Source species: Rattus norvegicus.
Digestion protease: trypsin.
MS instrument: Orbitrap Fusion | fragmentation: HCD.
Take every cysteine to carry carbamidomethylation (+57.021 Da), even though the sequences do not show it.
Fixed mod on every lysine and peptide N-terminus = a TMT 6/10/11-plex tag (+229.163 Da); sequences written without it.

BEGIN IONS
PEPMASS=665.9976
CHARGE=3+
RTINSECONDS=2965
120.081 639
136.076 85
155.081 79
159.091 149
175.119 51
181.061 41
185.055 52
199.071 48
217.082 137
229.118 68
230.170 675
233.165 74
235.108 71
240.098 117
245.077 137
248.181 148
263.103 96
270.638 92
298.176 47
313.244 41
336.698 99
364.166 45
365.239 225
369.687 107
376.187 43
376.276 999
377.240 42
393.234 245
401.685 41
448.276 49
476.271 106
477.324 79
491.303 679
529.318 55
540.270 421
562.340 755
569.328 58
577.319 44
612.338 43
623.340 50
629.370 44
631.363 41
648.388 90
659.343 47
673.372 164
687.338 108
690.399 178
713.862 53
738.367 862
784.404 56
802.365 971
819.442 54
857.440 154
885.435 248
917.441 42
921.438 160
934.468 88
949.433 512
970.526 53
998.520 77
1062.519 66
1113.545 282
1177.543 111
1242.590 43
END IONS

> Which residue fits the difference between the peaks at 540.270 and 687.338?
The two peaks differ by 147.068; this matches phenylalanine (F), residue mass 147.068.

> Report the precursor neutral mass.
1994.971 Da, calculated as (m/z − 1.00728) × 3.

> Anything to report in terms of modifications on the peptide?
Yes, it is modified: oxidation on M2.

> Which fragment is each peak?
mz,ion
120.081,imm(F)
136.076,imm(Y)
217.082,int(DE-28)
229.118,int(LD)
230.170,whole tag
235.108,int(FD-28)
245.077,int(DE)
263.103,int(FD)
336.698,y4-18^2
365.239,a1
376.187,int(DFL)
376.276,y1
393.234,b1
476.271,b2-64
491.303,y2
540.270,b2
562.340,y3
623.340,b3-64
659.343,a3
673.372,y4-17
687.338,b3
690.399,y4
738.367,b4-64
802.365,b4
819.442,y5
885.435,b5-64
917.441,y6-17
921.438,a5
934.468,y6
949.433,b5
998.520,b6-64
1062.519,b6
1113.545,b7-64
1177.543,b7
1242.590,b8-64

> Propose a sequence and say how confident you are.
1) YM(+15.99)FDFLDEQADK (99%)

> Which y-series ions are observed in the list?
y1, y2, y3, y4, y5 and y6.

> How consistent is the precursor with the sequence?
m/z calculated: 665.9973. Resulting error: +0.4 ppm.

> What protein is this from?
Plexin-A1 (Plxna1, A0A8I6AGW9), residues 1816 to 1827 (not unique: other genes encoding it, 2).